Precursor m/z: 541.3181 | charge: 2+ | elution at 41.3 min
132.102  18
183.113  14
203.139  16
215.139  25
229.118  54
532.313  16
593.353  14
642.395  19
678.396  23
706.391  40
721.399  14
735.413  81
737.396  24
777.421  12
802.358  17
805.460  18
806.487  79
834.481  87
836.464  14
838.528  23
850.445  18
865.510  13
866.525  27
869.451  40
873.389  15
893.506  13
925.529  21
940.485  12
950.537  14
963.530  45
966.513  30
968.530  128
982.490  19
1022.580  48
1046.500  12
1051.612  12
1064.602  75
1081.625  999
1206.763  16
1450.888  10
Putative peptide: RPRLSPWGL (prob. 90%)
PTMs: none | Theoretical neutral mass: 1080.6192 Da | Mass error: +2.2 ppm | Matched intensity: 51% | Bonds covered: 3 of 8 | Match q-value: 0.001 | From protein: Proline-rich protein 14 (PRR14, Q9BWN1) | Location: 238-246 | Precursor neutral mass: 1080.622 Da | Stretches of unproven order: P2-W7
Peaks accounted for:
132.102,y1
925.529,y8
893.506,b7
950.537,b8
593.353,b5-NH3
865.510,a7
532.313,p-H2O++
1081.625,p

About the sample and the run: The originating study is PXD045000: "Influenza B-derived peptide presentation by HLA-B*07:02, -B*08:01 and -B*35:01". Sample origin: Homo sapiens. Experimental condition: strain: C1R.B*07:02; material: B-lymphoblastoid cells; genotype: transfected with HLA-B*07:02; treatment: uninfected; extract: HLA class I peptides immunopurified with W6/32 antibody; fraction: pool 5. The peptides were analyzed without enzymatic digestion. For these measurements the instrument was Q Exactive.